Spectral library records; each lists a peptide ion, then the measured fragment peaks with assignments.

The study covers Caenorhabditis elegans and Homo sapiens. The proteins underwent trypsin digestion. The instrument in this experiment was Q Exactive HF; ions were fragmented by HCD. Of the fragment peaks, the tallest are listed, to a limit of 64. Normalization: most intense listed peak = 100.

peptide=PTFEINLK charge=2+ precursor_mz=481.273
70.066 | 100 [imm P]
72.081 | 15
74.061 | 5 [imm T]
84.045 | 7 [imm E-H2O]
84.081 | 15 [imm K-NH3]
86.097 | 65 [imm L/I]
87.056 | 8 [imm N]
88.040 | 5
101.072 | 4
102.055 | 8 [imm E]
104.054 | 3
110.071 | 8
116.071 | 3
120.081 | 30 [imm F]
129.102 | 23 [y1-H2O+]
130.086 | 11 [y1-NH3+]
136.076 | 7
141.102 | 11
143.118 | 28
147.113 | 22 [y1+]
157.134 | 4
159.077 | 3
159.092 | 4
159.113 | 3
171.113 | 36 [a2+]
175.119 | 9
181.096 | 7 [b2-H2O+]
187.108 | 4
195.124 | 32
196.108 | 10
197.128 | 4
199.108 | 16 [b2+]
200.139 | 6 [int. IN-CO]
201.124 | 4
204.135 | 10
210.067 | 3
215.139 | 4 [int. EI-CO]
219.149 | 4
221.129 | 6 [int. TF-CO]
228.135 | 9 [int. IN]
243.135 | 3 [int. EI]
249.123 | 9 [int. TF]
260.196 | 7 [y2+]
272.176 | 4
277.119 | 8 [int. FE]
305.181 | 5
308.208 | 11
328.166 | 3 [b3-H2O+]
339.165 | 4 [int. EIN-H2O]
357.175 | 5 [int. EIN]
357.213 | 5 [y3-NH3+]
374.241 | 14 [y3+]
378.168 | 8 [int. TFE]
390.203 | 3 [int. FEI]
434.224 | 3
463.303 | 52
475.221 | 5 [b4+]
487.326 | 8 [y4+]
504.246 | 5 [int. FEIN]
616.366 | 6 [y5+]
661.390 | 4
763.434 | 10 [y6+]
790.393 | 4
864.484 | 10 [y7+]
Certainty: 0.99

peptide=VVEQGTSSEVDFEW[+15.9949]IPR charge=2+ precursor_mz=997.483
147.077 | 9
147.113 | 17
171.149 | 73 [a2+]
175.120 | 50 [y1+]
185.093 | 8
185.129 | 11
185.164 | 8
197.129 | 13
199.144 | 62 [b2+]
199.180 | 11
201.123 | 13 [int. VE-CO]
210.046 | 10
210.065 | 13
211.143 | 11 [int. IP]
214.155 | 22
224.139 | 9
228.134 | 14
229.118 | 16 [int. VE]
240.098 | 32 [int. EQ-H2O]
240.134 | 9
242.151 | 19
243.134 | 9
255.143 | 12 [y2-NH3+]
258.109 | 18 [int. EQ]
258.144 | 11
272.172 | 100 [y2+]
275.174 | 8
287.133 | 9 [int. QGT]
294.183 | 11
297.120 | 13
328.187 | 18 [b3+]
357.177 | 11 [int. VEQ]
380.154 | 14
385.168 | 8
385.255 | 17 [y3+]
398.169 | 8
508.252 | 8
569.321 | 56 [y4-H2O+]
579.286 | 8
587.331 | 26 [y4+]
614.347 | 13
716.368 | 11 [y5+]
739.316 | 10
755.480 | 8
824.882 | 10 [y14-H2O++]
852.401 | 16
863.445 | 48 [y6+]
951.473 | 8
978.469 | 41 [y7+]
980.438 | 8
988.465 | 9 [parent-H2O++]
1050.541 | 8
1077.534 | 32 [y8+]
1206.572 | 19 [y9+]
1293.611 | 47 [y10+]
1380.637 | 50 [y11+]
1481.669 | 24 [y12+]
1482.691 | 10
1504.736 | 10
1510.640 | 9
1520.663 | 9
1538.725 | 48 [y13+]
1649.725 | 12 [y14-NH3+]
1795.822 | 14 [y15+]
Certainty: 0.90